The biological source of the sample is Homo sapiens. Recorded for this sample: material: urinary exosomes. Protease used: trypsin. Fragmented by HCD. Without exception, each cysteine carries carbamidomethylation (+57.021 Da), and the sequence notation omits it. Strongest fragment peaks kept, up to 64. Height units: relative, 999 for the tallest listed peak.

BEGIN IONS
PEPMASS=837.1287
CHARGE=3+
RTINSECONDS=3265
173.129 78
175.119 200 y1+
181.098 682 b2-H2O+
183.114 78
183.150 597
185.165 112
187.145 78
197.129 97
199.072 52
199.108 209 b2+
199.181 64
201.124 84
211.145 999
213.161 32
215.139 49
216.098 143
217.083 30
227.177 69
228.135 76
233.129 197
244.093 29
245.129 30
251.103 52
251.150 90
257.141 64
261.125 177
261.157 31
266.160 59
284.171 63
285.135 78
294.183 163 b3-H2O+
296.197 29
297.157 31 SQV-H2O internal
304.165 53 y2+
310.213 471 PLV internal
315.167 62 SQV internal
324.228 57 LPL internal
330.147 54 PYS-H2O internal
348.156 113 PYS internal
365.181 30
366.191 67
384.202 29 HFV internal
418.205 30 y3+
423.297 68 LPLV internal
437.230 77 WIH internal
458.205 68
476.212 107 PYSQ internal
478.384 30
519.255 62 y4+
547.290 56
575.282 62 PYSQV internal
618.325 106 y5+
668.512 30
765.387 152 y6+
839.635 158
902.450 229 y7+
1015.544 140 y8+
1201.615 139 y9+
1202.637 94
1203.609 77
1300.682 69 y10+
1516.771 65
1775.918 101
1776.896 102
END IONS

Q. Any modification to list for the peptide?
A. No, nothing to report.

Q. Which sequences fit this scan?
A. PTLPLVIPYSQVWIHFVTNER
Confidence in the match: confident

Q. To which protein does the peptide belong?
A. Cubilin (CUBN, O60494), residues 2654 to 2674.